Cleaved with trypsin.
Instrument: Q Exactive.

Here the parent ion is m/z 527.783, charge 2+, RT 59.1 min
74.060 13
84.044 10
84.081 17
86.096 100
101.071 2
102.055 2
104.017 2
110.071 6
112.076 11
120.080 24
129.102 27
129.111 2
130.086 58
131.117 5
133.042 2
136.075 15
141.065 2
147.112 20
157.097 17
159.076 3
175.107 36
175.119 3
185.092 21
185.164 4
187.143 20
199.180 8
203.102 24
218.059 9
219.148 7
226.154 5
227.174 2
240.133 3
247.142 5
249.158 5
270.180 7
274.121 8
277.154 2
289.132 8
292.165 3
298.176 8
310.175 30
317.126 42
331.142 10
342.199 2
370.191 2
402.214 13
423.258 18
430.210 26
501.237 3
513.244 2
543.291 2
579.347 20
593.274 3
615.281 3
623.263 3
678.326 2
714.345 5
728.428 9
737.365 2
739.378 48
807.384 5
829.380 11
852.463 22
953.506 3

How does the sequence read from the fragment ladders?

For the precursor at m/z 527.783 in charge state 2+, the neutral mass is 1053.551 Da.

y-ion ladder, read starting at the C-terminus, from H2O plus a proton (19.018):
y1 147.112: +128.094 = K
y2 310.175: +163.063 = Y
y3 423.258: +113.083 = L/I
y? 579.347: +156.089 = a gap (could be R, or G + V, in either order)
y? 739.378: +160.031 = C(+57.02)
y? 852.463: +113.085 = L/I
y? 953.506: +101.043 = T
From the final y ion to the full peptide (MH+): 101.05 = T

Putting the steps together: TTLC[Carbamidomethyl]{156.089}LYK. This is not a full sequence. Any L could be I.

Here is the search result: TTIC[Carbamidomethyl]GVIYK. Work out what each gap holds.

Gap 156.089 -> GV (156.090)
The whole peptide comes to 1053.553 Da, against 1053.551 measured.

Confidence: confident, 99%
Assignments: 74.060 -> a1, 84.081 -> immonium K-NH3, 86.096 -> immonium L/I, 129.102 -> y1-H2O, 130.086 -> y1-NH3, 133.042 -> immonium C(cam), 136.075 -> immonium Y, 147.112 -> y1, 157.097 -> internal-GV, 175.107 -> a2, 185.092 -> b2-H2O, 203.102 -> b2, 218.059 -> internal-C[Carbamidomethyl]G, 249.158 -> internal-IY-CO, 270.180 -> internal-GVI, 274.121 -> internal-IC[Carbamidomethyl], 277.154 -> internal-IY, 292.165 -> y2-H2O, 298.176 -> b3-H2O, 310.175 -> y2, 317.126 -> internal-C[Carbamidomethyl]GV, 331.142 -> internal-IC[Carbamidomethyl]G, 370.191 -> y6++, 423.258 -> y3, 430.210 -> internal-IC[Carbamidomethyl]GV, 579.347 -> y5, 739.378 -> y6, 852.463 -> y7, 953.506 -> y8